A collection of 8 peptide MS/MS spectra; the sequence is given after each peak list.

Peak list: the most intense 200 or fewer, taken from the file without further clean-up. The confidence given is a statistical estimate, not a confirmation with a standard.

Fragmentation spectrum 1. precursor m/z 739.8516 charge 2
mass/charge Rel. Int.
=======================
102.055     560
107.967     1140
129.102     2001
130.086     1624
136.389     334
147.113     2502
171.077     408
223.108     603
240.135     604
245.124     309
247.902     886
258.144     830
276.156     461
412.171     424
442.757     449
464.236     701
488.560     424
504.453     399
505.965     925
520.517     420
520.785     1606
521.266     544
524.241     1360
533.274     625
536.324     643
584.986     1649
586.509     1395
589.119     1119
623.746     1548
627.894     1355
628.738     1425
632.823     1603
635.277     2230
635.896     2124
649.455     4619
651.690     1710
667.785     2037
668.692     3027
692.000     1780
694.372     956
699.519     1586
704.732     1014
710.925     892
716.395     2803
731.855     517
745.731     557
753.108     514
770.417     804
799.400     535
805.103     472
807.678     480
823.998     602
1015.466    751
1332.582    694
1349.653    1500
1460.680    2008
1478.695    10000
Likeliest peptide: ELREAEASESTEK (90%)
Matched peaks: a1 = 102.055; y1-H2O = 129.102; y1-NH3 = 130.086; y1 = 147.113; y2-H2O = 258.144; y2 = 276.156; y4 = 464.236; b7 = 799.400; b9 = 1015.466; b12 = 1332.582; y12 = 1349.653; precursor = 1478.695

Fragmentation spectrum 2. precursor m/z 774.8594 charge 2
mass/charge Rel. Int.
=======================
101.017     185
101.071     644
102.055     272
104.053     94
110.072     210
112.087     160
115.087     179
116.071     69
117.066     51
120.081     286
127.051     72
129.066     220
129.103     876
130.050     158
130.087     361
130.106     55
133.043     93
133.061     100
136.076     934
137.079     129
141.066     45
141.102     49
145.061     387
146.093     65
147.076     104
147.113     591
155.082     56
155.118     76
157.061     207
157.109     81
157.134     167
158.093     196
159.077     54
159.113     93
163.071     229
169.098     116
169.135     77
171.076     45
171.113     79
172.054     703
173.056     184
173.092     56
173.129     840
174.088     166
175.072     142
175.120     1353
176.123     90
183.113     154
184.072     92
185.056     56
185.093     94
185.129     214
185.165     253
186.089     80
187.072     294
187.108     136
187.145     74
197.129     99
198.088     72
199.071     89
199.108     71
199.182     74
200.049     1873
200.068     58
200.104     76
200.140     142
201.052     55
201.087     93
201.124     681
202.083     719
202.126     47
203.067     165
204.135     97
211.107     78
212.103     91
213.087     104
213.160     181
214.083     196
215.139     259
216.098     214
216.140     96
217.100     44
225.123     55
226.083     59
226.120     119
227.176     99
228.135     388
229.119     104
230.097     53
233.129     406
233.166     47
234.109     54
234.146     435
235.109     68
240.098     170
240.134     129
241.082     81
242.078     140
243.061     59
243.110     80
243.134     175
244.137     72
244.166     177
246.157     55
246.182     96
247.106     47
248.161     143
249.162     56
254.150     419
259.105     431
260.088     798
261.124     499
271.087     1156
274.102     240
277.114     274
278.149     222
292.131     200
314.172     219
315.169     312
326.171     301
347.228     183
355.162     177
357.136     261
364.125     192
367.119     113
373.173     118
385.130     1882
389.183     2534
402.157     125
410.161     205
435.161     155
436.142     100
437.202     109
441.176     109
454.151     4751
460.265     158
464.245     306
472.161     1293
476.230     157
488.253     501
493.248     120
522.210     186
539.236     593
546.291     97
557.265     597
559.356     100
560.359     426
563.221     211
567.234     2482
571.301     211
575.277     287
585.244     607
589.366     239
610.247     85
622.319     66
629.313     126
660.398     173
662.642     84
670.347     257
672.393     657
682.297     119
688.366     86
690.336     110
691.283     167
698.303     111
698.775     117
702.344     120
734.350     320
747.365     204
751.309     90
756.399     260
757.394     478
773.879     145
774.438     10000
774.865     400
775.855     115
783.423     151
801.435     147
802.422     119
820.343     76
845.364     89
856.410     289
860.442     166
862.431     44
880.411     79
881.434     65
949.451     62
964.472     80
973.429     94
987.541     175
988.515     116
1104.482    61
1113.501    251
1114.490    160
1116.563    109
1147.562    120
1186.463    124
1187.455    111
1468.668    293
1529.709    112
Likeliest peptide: SGEQC[+57.0215]SVEPDLISK (90%)
Matched peaks: imm(Q) = 101.071; imm(E) = 102.055; a2 = 117.066; b2-H2O = 127.051; y1-H2O = 129.103; y1-NH3 = 130.087; y1-H2O 13C = 130.106; imm(C(cam)) = 133.043; b2 = 145.061; y1 = 147.113; y2 = 234.146; b3 = 274.102; y3 = 347.228; b4-NH3 = 385.130; b4 = 402.157; y11-H2O^2+ = 629.313; y6 = 672.393; precursor^2+ = 774.865; y7-H2O = 783.423; y7 = 801.435; y9 = 987.541; y10 = 1147.562

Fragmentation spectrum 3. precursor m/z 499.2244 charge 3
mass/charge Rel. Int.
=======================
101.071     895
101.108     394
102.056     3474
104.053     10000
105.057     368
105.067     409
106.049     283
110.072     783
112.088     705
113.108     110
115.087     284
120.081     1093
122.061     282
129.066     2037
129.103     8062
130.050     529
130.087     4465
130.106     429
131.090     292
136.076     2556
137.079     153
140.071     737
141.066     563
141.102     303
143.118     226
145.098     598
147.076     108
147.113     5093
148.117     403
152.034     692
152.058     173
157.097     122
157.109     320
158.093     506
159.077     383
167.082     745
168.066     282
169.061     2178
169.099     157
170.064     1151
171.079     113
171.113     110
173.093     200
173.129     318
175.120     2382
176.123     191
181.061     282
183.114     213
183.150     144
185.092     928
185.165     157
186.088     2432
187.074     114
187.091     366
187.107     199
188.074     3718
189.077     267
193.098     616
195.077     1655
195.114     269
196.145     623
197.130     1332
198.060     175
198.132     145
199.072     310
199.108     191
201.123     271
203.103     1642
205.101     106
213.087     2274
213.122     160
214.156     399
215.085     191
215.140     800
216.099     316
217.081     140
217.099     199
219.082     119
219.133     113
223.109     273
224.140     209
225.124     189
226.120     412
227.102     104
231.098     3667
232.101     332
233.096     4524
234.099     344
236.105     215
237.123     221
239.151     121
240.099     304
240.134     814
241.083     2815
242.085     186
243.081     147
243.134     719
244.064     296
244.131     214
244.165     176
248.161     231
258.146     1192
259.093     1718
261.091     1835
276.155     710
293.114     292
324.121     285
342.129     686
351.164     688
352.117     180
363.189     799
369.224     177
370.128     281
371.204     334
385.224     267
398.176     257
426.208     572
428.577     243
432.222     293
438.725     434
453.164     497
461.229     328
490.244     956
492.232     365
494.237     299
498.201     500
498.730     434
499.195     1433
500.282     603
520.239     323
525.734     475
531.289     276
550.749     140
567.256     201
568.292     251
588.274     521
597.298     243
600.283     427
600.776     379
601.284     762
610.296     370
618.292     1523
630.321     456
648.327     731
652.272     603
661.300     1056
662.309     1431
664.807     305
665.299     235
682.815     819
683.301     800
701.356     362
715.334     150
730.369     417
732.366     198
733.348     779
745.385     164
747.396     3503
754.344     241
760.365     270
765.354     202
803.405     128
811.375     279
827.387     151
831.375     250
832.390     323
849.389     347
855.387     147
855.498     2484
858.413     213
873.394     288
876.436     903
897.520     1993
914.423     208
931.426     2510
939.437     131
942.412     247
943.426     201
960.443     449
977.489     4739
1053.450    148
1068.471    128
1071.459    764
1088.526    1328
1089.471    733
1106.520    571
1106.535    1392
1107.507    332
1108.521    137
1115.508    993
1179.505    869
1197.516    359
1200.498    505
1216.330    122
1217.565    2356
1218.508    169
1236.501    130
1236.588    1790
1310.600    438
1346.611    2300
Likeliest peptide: MEEETEVRESEK (99%)
Matched peaks: imm(K) = 101.108; imm(E) = 102.056; imm(M) = 104.053; imm(M) 13C = 105.057; imm(R-NH3) = 112.088; y1-H2O = 129.103; y1-NH3 = 130.087; y1-H2O 13C = 130.106; y1-NH3 13C = 131.090; y1 = 147.113; y1 13C = 148.117; y3-H2O^2+ = 173.093; a2 = 233.096; a2 13C = 234.099; b2-H2O = 243.081; y2-H2O = 258.146; b2 = 261.091; y2 = 276.155; y3 = 363.189; y7^2+ = 438.725; y4 = 492.232; y10^2+ = 618.292; y5-H2O = 630.321; y5 = 648.327; y11^2+ = 682.815; y6-NH3 = 730.369; y6 = 747.396; y7 = 876.436; y8 = 977.489; y9-H2O = 1088.526; y9 = 1106.535; y10-H2O = 1217.565; y11-H2O = 1346.611

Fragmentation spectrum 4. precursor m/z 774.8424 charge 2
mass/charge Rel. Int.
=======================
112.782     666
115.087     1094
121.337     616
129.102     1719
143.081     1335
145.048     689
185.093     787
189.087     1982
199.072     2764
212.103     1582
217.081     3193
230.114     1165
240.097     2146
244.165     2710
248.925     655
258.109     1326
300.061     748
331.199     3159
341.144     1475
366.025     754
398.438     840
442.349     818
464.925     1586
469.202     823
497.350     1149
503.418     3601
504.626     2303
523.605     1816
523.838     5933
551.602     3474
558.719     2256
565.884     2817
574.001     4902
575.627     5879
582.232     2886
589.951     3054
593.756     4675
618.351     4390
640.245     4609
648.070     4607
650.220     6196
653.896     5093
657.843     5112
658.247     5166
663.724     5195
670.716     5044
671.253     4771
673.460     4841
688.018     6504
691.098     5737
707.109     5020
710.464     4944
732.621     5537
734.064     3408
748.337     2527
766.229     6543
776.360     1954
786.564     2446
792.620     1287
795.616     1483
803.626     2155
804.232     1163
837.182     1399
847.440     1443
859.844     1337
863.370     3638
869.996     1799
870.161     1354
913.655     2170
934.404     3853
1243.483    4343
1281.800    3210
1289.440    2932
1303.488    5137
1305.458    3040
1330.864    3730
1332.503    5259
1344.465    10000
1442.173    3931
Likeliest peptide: AASEQQADTSGGDSPK (90%)
Matched peaks: a2 = 115.087; y1-H2O = 129.102; b2 = 143.081; b3-H2O = 212.103; b3 = 230.114; y2 = 244.165; y3 = 331.199; b4-H2O = 341.144; b5-H2O = 469.202; y8 = 748.337; y9 = 863.370; y10 = 934.404

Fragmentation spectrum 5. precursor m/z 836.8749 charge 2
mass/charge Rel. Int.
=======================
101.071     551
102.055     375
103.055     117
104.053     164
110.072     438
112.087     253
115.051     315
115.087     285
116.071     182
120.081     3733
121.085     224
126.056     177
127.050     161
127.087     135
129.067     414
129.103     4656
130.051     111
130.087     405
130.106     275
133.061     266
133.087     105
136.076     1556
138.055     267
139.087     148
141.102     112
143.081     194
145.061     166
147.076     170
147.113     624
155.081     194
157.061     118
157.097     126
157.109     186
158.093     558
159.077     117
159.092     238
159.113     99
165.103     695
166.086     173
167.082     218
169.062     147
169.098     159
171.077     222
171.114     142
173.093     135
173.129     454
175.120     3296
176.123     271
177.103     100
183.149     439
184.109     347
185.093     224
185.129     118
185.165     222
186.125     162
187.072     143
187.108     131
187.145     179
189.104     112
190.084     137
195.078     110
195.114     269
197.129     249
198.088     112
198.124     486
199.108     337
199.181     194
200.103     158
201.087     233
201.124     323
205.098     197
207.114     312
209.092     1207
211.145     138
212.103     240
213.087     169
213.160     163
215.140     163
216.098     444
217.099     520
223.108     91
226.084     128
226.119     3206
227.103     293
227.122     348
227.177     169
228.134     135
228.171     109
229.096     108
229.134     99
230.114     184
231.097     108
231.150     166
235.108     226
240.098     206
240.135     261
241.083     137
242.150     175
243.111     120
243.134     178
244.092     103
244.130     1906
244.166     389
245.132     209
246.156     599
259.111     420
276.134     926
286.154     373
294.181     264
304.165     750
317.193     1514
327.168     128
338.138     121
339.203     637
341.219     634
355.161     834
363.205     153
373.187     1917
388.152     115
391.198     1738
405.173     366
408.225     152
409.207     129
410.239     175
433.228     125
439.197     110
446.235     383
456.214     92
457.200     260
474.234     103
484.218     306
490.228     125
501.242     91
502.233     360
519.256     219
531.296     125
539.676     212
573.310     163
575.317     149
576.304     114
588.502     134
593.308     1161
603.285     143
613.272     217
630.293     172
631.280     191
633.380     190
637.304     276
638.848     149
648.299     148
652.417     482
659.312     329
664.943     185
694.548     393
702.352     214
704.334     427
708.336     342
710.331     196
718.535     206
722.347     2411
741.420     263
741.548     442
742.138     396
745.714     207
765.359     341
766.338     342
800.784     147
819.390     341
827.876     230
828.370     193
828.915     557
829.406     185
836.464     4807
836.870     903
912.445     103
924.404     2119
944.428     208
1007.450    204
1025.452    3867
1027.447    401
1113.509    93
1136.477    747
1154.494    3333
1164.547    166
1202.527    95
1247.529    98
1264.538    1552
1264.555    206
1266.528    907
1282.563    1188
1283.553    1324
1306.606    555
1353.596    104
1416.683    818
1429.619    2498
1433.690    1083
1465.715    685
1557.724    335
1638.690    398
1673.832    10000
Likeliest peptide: DKFQETSDEFEAAR (99%)
Matched peaks: imm(Q) = 101.071; imm(E) = 102.055; imm(R-NH3) = 112.087; internal-AA-CO = 115.087; imm(F) = 120.081; imm(F) 13C = 121.085; internal-AA = 143.081; y1-H2O = 157.109; y1-NH3 = 158.093; internal-EA-CO = 173.093; y1 = 175.120; y1 13C = 176.123; internal-EA = 201.087; internal-ET-H2O = 213.087; b2-H2O = 226.119; b2-NH3 = 227.103; b2-H2O 13C = 227.122; internal-ET = 231.097; b2 = 244.130; b2 13C = 245.132; y2 = 246.156; internal-FQ = 276.134; y3 = 317.193; a3 = 363.205; b3-H2O = 373.187; b3 = 391.198; y4 = 446.235; b4-H2O = 501.242; b4-NH3 = 502.233; b4 = 519.256; y5 = 593.308; b5-H2O = 630.293; b5-NH3 = 631.280; b5 = 648.299; y6-H2O = 704.334; y6 = 722.347; precursor-H2O^2+ = 827.876; precursor^2+ = 836.870; y8 = 924.404; y9-H2O = 1007.450; y9 = 1025.452; y10-H2O = 1136.477; y10 = 1154.494; y11-H2O = 1264.538; y11 = 1282.563; y12 = 1429.619; y13 = 1557.724

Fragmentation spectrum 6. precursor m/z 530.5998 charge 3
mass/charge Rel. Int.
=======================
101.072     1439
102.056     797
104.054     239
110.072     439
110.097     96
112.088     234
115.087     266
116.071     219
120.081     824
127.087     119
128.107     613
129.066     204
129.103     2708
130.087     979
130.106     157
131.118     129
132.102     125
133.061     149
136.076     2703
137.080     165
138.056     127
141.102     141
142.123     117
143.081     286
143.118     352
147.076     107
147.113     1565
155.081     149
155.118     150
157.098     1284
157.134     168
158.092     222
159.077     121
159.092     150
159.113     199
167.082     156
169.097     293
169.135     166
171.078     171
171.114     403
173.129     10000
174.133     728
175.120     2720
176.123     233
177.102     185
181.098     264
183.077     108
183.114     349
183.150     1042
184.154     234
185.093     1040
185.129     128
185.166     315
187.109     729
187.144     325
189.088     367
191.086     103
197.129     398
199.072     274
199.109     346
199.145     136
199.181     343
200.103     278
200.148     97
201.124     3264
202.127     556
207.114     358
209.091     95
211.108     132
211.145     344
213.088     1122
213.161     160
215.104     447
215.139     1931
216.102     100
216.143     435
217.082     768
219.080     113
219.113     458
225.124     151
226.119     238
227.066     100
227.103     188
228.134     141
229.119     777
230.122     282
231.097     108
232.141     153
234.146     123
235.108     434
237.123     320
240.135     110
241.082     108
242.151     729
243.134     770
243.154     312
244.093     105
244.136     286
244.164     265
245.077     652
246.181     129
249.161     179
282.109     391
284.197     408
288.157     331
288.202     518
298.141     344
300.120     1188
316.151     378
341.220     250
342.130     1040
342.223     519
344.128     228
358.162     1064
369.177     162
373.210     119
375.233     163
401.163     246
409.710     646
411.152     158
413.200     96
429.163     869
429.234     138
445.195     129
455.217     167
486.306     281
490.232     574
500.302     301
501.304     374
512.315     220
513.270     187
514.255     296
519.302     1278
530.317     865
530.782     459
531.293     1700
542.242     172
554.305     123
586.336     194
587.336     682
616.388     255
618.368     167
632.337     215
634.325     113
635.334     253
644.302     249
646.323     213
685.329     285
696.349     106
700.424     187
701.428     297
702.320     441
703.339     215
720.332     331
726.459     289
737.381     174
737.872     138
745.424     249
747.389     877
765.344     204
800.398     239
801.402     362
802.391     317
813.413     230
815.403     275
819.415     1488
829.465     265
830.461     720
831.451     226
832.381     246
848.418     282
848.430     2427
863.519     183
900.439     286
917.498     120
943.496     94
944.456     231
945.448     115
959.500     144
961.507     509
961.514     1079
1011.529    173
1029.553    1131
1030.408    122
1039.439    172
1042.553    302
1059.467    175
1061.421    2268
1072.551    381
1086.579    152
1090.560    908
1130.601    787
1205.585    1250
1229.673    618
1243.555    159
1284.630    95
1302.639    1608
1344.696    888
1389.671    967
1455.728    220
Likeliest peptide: TVSPDEITTRPMDK (99%)
Matched peaks: imm(E) = 102.056; imm(M) = 104.054; imm(R-NH3) = 112.088; y1-H2O = 129.103; y1-NH3 = 130.087; y1-H2O 13C = 130.106; y1 = 147.113; a2 = 173.129; a2 13C = 174.133; b2-H2O = 183.114; b2 = 201.124; b2 13C = 202.127; internal-SPD-H2O = 282.109; b3 = 288.157; internal-SPD = 300.120; internal-PDE = 342.130; internal-PMD = 344.128; internal-DEI = 358.162; internal-SPDE = 429.163; internal-PDEI = 455.217; y4 = 490.232; y6 = 747.389; y7 = 848.430; y8-H2O = 943.496; b9 = 944.456; y8 = 961.514; y9-H2O = 1072.551; y9 = 1090.560; y10 = 1205.585; y11-H2O = 1284.630; y11 = 1302.639; y12 = 1389.671

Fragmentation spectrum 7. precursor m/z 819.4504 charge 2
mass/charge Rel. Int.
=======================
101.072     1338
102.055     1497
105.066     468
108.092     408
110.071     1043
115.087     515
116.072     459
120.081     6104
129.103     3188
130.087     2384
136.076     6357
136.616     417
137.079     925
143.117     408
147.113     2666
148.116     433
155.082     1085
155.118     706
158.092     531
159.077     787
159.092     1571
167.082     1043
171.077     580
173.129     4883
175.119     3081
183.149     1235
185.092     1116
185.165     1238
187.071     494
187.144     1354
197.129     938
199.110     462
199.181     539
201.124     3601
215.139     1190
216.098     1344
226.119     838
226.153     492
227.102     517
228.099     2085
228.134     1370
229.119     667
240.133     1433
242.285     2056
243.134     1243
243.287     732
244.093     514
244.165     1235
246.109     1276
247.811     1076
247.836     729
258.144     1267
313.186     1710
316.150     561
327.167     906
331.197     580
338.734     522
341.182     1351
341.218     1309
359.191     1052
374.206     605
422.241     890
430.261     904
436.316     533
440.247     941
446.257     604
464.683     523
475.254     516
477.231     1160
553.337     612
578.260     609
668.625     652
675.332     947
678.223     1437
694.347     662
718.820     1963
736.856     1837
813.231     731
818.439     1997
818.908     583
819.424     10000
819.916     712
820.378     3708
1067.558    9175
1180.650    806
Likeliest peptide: TGSIVLPYIMSSTLR (99%)
Matched peaks: imm(Y) = 136.076; imm(Y) 13C = 137.079; y1-NH3 = 158.092; b2 = 159.077; y1 = 175.119; b3-H2O = 228.099; internal-GSI-H2O = 240.133; b3 = 246.109; internal-GSI = 258.144; a4 = 331.197; b4-H2O = 341.182; b4 = 359.191; internal-LPY = 374.206; b5-H2O = 440.247; b6-H2O = 553.337; y9 = 1067.558; y10 = 1180.650

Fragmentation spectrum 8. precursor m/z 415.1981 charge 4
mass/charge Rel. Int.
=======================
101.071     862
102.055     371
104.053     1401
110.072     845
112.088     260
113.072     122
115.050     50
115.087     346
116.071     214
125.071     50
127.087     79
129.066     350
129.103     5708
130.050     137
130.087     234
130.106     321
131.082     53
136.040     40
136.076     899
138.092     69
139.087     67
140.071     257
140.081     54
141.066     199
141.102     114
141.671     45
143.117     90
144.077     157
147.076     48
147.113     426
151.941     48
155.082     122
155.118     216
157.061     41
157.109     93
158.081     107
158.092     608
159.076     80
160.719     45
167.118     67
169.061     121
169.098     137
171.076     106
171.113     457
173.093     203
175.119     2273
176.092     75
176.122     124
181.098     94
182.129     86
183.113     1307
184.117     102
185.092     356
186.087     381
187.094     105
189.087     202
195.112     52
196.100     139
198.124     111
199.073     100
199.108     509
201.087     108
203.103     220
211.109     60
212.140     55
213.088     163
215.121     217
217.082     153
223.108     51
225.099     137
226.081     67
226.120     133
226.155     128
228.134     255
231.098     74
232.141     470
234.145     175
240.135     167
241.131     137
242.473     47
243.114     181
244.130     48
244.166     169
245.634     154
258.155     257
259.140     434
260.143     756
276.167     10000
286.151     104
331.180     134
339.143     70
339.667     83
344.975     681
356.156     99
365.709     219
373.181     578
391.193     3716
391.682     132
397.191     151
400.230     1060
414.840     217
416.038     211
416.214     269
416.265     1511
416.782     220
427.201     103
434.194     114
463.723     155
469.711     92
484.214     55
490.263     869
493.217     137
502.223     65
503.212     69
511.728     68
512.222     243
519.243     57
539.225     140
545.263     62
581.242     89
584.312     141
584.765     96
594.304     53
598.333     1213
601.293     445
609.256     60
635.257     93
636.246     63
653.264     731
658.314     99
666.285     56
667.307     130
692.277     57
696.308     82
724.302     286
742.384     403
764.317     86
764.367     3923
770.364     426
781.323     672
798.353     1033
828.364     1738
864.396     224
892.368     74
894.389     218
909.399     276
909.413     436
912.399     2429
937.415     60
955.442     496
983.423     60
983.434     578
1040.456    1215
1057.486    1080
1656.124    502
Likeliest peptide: MKAENSHNAGQVDTR (95%)
Matched peaks: imm(Q) = 101.071; imm(E) = 102.055; imm(M) = 104.053; imm(H) = 110.072; imm(R-NH3) = 112.088; internal-AG = 129.066; y1-H2O = 157.109; y1-NH3 = 158.092; internal-AE-CO = 173.093; y1 = 175.119; y1 13C = 176.122; internal-NA = 186.087; y3-H2O^2+ = 187.094; internal-DT-CO = 189.087; y3^2+ = 196.100; internal-DT-H2O = 199.073; internal-AE = 201.087; internal-DT = 217.082; internal-SH = 225.099; internal-QV = 228.134; b2-NH3 = 243.114; y4^2+ = 245.634; y2-H2O = 258.155; y2-NH3 = 259.140; b2 = 260.143; y2 = 276.167; b3 = 331.180; internal-NSH = 339.143; y3-H2O = 373.181; y3 = 391.193; y4 = 490.263; b10-H2O^2+ = 511.728; b10-NH3^2+ = 512.222; b11^2+ = 584.765; y5-NH3 = 601.293; y6-NH3 = 658.314; a7 = 770.364; b7-NH3 = 781.323; b7 = 798.353; b8-H2O = 894.389; b8 = 912.399; a9 = 955.442; b9 = 983.434; b10 = 1040.456

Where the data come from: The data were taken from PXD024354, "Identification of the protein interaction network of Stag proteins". organism=Homo sapiens. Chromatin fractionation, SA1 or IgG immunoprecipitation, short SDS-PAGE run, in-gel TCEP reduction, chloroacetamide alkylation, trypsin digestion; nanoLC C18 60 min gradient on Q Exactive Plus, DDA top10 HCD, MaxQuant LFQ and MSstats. The protein sample was treated with trypsin for digestion. Processing: isotope clusters collapsed and converted to charge 1; other peaks left as measured.